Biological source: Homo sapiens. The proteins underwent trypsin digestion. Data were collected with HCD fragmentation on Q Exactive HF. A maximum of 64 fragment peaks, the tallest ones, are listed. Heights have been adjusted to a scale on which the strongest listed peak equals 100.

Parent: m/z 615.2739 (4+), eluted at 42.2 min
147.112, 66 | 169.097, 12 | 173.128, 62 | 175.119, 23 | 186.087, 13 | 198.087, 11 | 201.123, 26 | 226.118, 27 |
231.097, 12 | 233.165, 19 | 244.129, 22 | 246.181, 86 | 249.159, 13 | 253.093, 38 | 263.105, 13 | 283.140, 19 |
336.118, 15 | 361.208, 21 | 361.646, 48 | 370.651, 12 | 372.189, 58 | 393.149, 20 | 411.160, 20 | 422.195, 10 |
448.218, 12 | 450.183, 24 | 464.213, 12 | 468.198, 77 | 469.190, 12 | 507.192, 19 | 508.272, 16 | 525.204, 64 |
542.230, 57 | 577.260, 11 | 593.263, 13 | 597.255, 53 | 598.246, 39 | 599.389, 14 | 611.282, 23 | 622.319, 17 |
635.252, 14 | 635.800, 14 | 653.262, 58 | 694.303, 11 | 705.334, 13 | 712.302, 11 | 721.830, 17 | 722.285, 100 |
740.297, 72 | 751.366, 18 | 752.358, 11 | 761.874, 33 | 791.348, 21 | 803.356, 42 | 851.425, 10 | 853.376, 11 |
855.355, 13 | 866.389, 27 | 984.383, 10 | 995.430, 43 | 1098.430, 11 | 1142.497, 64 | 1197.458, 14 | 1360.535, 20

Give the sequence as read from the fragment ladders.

Since the precursor at m/z 615.2739 has charge 4+, its neutral mass is 2457.066 Da.

Series: y; read from: C-terminus; start: water plus a proton (19.018):
y1 147.112: +128.094 = K
y2 246.181: +99.069 = V
y3 361.208: +115.027 = D
y4 508.272: +147.064 = F
y5 622.319: +114.047 = N
y6 751.366: +129.047 = E
y7 866.389: +115.023 = D
y8 995.430: +129.041 = E
y9 1142.497: +147.067 = F
From: last y ion; to: whole peptide (MH+); difference: 1315.58 = residues left unassigned

b series read N-terminus first; origin at a proton (1.007):
b2 253.093: +252.086 = a gap that could be D + H
b4 411.160: +158.067 = a gap that could be A + S, or G + T
b? 525.204: +114.044 = maybe N, or G + G
b? 653.262: +128.058 = Q
b? 740.297: +87.035 = S
b? 853.376: +113.079 = L/I

Joining the ladders at b 853.376 and y 1142.497: 463.21 = residues left unassigned

From these steps alone: [252.086][158.067][114.044]QSL[463.21]FEDENFDVK. Each L may be isoleucine.

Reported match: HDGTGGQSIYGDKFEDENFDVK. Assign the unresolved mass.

252.086 Da is HD, whose residues add up to 252.086.
158.067 Da is GT, whose residues add up to 158.069.
114.044 Da is GG, whose residues add up to 114.043.
463.21 Da is YGDK, whose residues add up to 463.207.
Total: 2457.072 Da calculated, 2457.066 Da from the precursor.

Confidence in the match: 99%
Marked peaks: 147.112 y1; 173.128 int(SI-CO); 186.087 int(GQ); 201.123 int(SI); 244.129 int(DK); 246.181 y2; 253.093 b2; 263.105 b6 2+; 336.118 int(YGD); 361.208 y3; 361.646 b8-H2O 2+; 370.651 b8 2+; 393.149 b4-H2O; 411.160 b4; 448.218 int(GDKF); 464.213 int(YGDK); 507.192 b6-H2O; 508.272 y4; 525.204 b6; 622.319 y5; 635.252 b7-H2O; 635.800 y10 2+; 653.262 b7; 712.302 a8; 721.830 y12 2+; 722.285 b8-H2O; 740.297 b8; 751.366 y6; 803.356 y13 2+; 853.376 b9; 866.389 y7; 995.430 y8; 1142.497 y9